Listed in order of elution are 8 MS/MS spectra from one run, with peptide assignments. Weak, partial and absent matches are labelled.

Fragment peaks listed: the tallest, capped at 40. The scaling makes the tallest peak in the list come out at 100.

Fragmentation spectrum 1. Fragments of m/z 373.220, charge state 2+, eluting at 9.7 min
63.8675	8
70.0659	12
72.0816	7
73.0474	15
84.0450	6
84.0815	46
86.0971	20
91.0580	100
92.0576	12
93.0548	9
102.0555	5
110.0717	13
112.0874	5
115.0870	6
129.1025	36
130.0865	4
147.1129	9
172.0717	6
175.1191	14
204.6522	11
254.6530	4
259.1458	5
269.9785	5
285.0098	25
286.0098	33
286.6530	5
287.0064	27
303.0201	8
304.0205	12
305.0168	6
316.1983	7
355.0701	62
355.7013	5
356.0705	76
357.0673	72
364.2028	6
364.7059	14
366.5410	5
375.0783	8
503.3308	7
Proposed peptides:
1. NGASIRK (prob. 0.90)
Elemental formula: C30H56N12O10
Protein's organism: Drosophila melanogaster
Observed mass: 744.425 Da
Order not shown by the fragments: S4-R6
What each peak is:
63.8675	8	?
70.0659	12	?
72.0816	7	?
73.0474	15	?
84.0450	6	?
84.0815	46	imm. K-NH3
86.0971	20	imm. L/I
91.0580	100	?
92.0576	12	?
93.0548	9	?
102.0555	5	?
110.0717	13	?
112.0874	5	imm. R-NH3
115.0870	6	?
129.1025	36	y1-H2O
130.0865	4	y1-NH3
147.1129	9	y1
172.0717	6	b2
175.1191	14	?
204.6522	11	?
254.6530	4	?
259.1458	5	?
269.9785	5	?
285.0098	25	?
286.0098	33	?
286.6530	5	?
287.0064	27	?
303.0201	8	?
304.0205	12	?
305.0168	6	?
316.1983	7	y6++
355.0701	62	?
355.7013	5	?
356.0705	76	?
357.0673	72	?
364.2028	6	?
364.7059	14	parent-NH3++
366.5410	5	?
375.0783	8	?
503.3308	7	y4

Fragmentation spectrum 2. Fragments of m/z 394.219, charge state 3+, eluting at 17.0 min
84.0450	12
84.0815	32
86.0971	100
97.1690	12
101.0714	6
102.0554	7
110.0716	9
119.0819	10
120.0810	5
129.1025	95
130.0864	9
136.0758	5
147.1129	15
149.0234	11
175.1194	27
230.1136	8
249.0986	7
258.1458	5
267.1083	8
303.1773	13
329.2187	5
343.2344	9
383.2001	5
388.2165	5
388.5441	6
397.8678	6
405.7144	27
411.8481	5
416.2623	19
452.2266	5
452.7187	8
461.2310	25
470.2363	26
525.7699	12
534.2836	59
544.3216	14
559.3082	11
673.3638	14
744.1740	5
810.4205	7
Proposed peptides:
1. LKEHEQIQR (prob. 0.50)
2. IKEHEQIQR (prob. 0.50)
Observed mass: 1179.635 Da
What each peak is (first sequence):
84.0450	12	imm. E-H2O
84.0815	32	imm. K-NH3
86.0971	100	imm. L/I
97.1690	12	?
101.0714	6	imm. Q
102.0554	7	imm. E
110.0716	9	imm. H
119.0819	10	?
120.0810	5	?
129.1025	95	?
130.0864	9	?
136.0758	5	?
147.1129	15	?
149.0234	11	?
175.1194	27	y1
230.1136	8	?
249.0986	7	int(EH-H2O)
258.1458	5	int(KE)
267.1083	8	int(EH)
303.1773	13	y2
329.2187	5	?
343.2344	9	a3
383.2001	5	b6++
388.2165	5	parent-H2O+++
388.5441	6	parent-NH3+++
397.8678	6	?
405.7144	27	y6++
411.8481	5	?
416.2623	19	y3
452.2266	5	?
452.7187	8	?
461.2310	25	y7-H2O++
470.2363	26	y7++
525.7699	12	y8-NH3++
534.2836	59	y8++
544.3216	14	y4
559.3082	11	?
673.3638	14	y5
744.1740	5	?
810.4205	7	y6

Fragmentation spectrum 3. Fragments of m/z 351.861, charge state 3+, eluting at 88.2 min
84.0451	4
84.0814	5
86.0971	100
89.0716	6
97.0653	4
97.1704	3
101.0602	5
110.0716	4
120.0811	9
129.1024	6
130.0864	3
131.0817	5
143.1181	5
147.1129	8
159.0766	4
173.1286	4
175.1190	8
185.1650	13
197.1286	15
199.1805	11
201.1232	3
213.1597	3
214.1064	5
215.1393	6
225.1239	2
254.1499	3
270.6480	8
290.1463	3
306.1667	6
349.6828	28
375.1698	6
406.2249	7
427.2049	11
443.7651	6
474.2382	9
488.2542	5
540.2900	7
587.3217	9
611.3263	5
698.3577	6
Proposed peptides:
1. ELLSALHDR (prob. 0.99)
Elemental formula: C45H76N14O15
Observed mass: 1052.561 Da
Order not shown by the fragments: E1-L2
What each peak is:
84.0451	4	imm. E-H2O
84.0814	5	?
86.0971	100	imm. L/I
89.0716	6	?
97.0653	4	?
97.1704	3	?
101.0602	5	?
110.0716	4	imm. H
120.0811	9	?
129.1024	6	?
130.0864	3	?
131.0817	5	int(SA-CO)
143.1181	5	?
147.1129	8	?
159.0766	4	int(SA)
173.1286	4	int(LS-CO)
175.1190	8	y1
185.1650	13	?
197.1286	15	?
199.1805	11	?
201.1232	3	int(LS)
213.1597	3	?
214.1064	5	y3++
215.1393	6	a2
225.1239	2	b2-H2O
254.1499	3	?
270.6480	8	y4++
290.1463	3	y2
306.1667	6	y5++
349.6828	28	y6++
375.1698	6	?
406.2249	7	y7++
427.2049	11	y3
443.7651	6	?
474.2382	9	?
488.2542	5	?
540.2900	7	y4
587.3217	9	?
611.3263	5	y5
698.3577	6	y6

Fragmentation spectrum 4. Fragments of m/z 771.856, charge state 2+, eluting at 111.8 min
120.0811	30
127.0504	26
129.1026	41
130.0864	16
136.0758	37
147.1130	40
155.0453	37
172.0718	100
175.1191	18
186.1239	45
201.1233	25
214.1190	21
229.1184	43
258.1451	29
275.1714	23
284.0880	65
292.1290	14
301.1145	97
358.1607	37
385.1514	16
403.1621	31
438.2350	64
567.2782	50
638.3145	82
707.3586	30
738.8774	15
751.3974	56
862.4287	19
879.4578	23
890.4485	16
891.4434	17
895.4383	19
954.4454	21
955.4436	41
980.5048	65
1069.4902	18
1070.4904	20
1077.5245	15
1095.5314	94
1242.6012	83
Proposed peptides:
1. GNEFDTQLAEYQK (prob. 0.99)
Elemental formula: C67H99N17O25
Protein's organism: Drosophila melanogaster
Observed mass: 1541.697 Da
Order not shown by the fragments: G1-N2
What each peak is:
120.0811	30	imm. F
127.0504	26	?
129.1026	41	y1-H2O
130.0864	16	y1-NH3
136.0758	37	imm. Y
147.1130	40	y1
155.0453	37	b2-NH3
172.0718	100	b2
175.1191	18	?
186.1239	45	?
201.1233	25	?
214.1190	21	?
229.1184	43	?
258.1451	29	y2-NH3
275.1714	23	y2
284.0880	65	b3-NH3
292.1290	14	int(YQ)
301.1145	97	b3
358.1607	37	?
385.1514	16	?
403.1621	31	?
438.2350	64	y3
567.2782	50	y4
638.3145	82	y5
707.3586	30	?
738.8774	15	?
751.3974	56	y6
862.4287	19	y7-NH3
879.4578	23	y7
890.4485	16	?
891.4434	17	?
895.4383	19	?
954.4454	21	?
955.4436	41	?
980.5048	65	y8
1069.4902	18	?
1070.4904	20	?
1077.5245	15	y9-H2O
1095.5314	94	y9
1242.6012	83	y10

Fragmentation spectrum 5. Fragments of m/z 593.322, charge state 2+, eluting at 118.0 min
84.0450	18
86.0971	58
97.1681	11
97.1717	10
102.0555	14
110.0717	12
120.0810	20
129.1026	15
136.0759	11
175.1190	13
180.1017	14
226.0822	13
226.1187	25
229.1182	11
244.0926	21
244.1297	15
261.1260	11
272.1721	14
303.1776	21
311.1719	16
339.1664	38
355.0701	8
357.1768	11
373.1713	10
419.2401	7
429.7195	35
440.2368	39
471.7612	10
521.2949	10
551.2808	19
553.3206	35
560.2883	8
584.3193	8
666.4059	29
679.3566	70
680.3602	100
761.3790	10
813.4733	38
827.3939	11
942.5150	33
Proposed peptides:
1. GSVEFLLHAGR (prob. 0.99)
Elemental formula: C53H84N16O15
Protein's organism: Drosophila melanogaster
Observed mass: 1184.629 Da
Order not shown by the fragments: G1-S2, A9-G10
What each peak is:
84.0450	18	imm. E-H2O
86.0971	58	imm. L/I
97.1681	11	?
97.1717	10	?
102.0555	14	imm. E
110.0717	12	imm. H
120.0810	20	imm. F
129.1026	15	?
136.0759	11	?
175.1190	13	y1
180.1017	14	?
226.0822	13	?
226.1187	25	b3-H2O
229.1182	11	int(VE)
244.0926	21	?
244.1297	15	b3
261.1260	11	?
272.1721	14	?
303.1776	21	y3
311.1719	16	?
339.1664	38	?
355.0701	8	?
357.1768	11	?
373.1713	10	b4
419.2401	7	?
429.7195	35	?
440.2368	39	y4
471.7612	10	y8++
521.2949	10	y9++
551.2808	19	?
553.3206	35	y5
560.2883	8	?
584.3193	8	parent-H2O++
666.4059	29	y6
679.3566	70	?
680.3602	100	?
761.3790	10	?
813.4733	38	y7
827.3939	11	?
942.5150	33	y8

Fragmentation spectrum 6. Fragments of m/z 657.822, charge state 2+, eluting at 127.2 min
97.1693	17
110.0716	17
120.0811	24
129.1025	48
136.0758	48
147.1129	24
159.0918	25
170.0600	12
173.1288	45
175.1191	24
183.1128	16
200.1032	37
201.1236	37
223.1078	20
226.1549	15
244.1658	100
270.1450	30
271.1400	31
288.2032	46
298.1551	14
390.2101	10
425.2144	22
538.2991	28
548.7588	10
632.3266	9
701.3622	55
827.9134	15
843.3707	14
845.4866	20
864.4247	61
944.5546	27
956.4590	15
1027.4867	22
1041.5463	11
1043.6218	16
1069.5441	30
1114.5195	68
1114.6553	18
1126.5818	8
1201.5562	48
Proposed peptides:
1. ISSYYYLSYR (prob. 0.99)
Elemental formula: C63H87N13O18
Protein's organism: Drosophila melanogaster
Observed mass: 1313.629 Da
Order not shown by the fragments: S8-Y9
What each peak is:
97.1693	17	?
110.0716	17	?
120.0811	24	?
129.1025	48	?
136.0758	48	imm. Y
147.1129	24	?
159.0918	25	?
170.0600	12	?
173.1288	45	a2
175.1191	24	y1
183.1128	16	b2-H2O
200.1032	37	?
201.1236	37	b2
223.1078	20	?
226.1549	15	?
244.1658	100	?
270.1450	30	b3-H2O
271.1400	31	?
288.2032	46	?
298.1551	14	?
390.2101	10	?
425.2144	22	y3
538.2991	28	y4
548.7588	10	y8-H2O++
632.3266	9	?
701.3622	55	y5
827.9134	15	?
843.3707	14	?
845.4866	20	?
864.4247	61	y6
944.5546	27	?
956.4590	15	?
1027.4867	22	y7
1041.5463	11	?
1043.6218	16	?
1069.5441	30	?
1114.5195	68	y8
1114.6553	18	?
1126.5818	8	?
1201.5562	48	y9

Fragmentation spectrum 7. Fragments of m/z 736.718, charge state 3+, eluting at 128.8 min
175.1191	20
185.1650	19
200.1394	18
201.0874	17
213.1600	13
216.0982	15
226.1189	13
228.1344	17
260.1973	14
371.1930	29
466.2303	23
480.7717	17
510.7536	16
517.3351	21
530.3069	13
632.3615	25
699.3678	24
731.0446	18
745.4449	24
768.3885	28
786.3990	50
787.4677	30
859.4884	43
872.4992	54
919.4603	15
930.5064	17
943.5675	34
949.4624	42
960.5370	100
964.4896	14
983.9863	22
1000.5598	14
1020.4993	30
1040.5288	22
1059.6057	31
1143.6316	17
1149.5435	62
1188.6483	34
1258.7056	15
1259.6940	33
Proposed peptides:
1. KLEADAASYAEVTNLDEKIK (prob. 0.99)
Elemental formula: C96H158N24O35
Protein's organism: Drosophila melanogaster
Observed mass: 2207.132 Da
Order not shown by the fragments: A4-A7, E17-K18, I19-K20
What each peak is:
175.1191	20	?
185.1650	19	?
200.1394	18	int(NL-CO)
201.0874	17	int(EA)
213.1600	13	?
216.0982	15	int(TN)
226.1189	13	?
228.1344	17	int(NL)
260.1973	14	y2
371.1930	29	?
466.2303	23	b9-H2O++
480.7717	17	y8++
510.7536	16	b10++
517.3351	21	y4
530.3069	13	y9++
632.3615	25	y5
699.3678	24	b7
731.0446	18	parent-NH3+++
745.4449	24	y6
768.3885	28	b8-H2O
786.3990	50	b8
787.4677	30	?
859.4884	43	y7
872.4992	54	?
919.4603	15	y17++
930.5064	17	?
943.5675	34	?
949.4624	42	b9
960.5370	100	y8
964.4896	14	?
983.9863	22	y18++
1000.5598	14	?
1020.4993	30	b10
1040.5288	22	y19++
1059.6057	31	y9
1143.6316	17	?
1149.5435	62	b11
1188.6483	34	y10
1258.7056	15	?
1259.6940	33	y11

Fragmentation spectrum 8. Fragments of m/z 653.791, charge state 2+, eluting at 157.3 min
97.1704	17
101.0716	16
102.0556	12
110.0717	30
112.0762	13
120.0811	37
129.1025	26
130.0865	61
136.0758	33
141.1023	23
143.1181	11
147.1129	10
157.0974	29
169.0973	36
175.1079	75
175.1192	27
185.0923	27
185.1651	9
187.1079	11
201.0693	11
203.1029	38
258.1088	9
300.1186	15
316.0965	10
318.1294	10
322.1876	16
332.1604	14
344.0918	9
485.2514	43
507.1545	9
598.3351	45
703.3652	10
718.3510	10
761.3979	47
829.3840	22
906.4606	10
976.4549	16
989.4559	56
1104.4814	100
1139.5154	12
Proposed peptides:
1. TTDC(nem)YIYFR (prob. 0.99)
Elemental formula: C60H83N13O18S
Protein's organism: Drosophila melanogaster
Observed mass: 1305.567 Da
Order not shown by the fragments: none
What each peak is:
97.1704	17	?
101.0716	16	?
102.0556	12	?
110.0717	30	?
112.0762	13	?
120.0811	37	imm. F
129.1025	26	?
130.0865	61	?
136.0758	33	imm. Y
141.1023	23	?
143.1181	11	?
147.1129	10	?
157.0974	29	?
169.0973	36	?
175.1079	75	a2
175.1192	27	y1
185.0923	27	b2-H2O
185.1651	9	?
187.1079	11	?
201.0693	11	?
203.1029	38	b2
258.1088	9	?
300.1186	15	b3-H2O
316.0965	10	int(DC(nem)-CO)
318.1294	10	b3
322.1876	16	y2
332.1604	14	?
344.0918	9	int(DC(nem))
485.2514	43	y3
507.1545	9	int(DC(nem)Y)
598.3351	45	y4
703.3652	10	?
718.3510	10	?
761.3979	47	y5
829.3840	22	?
906.4606	10	?
976.4549	16	?
989.4559	56	y6
1104.4814	100	y7
1139.5154	12	?

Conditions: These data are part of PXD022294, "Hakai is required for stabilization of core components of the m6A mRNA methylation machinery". The material is from Drosophila melanogaster. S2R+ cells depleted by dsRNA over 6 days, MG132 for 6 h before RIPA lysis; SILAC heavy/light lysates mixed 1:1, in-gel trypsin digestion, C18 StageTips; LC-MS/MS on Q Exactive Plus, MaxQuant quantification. Sample details: strain: S2R+; material: cells; genotype: control knockdown (lacZ dsRNA). Protease used: trypsin. Instrument used: Q Exactive Plus. Fragmentation used: HCD.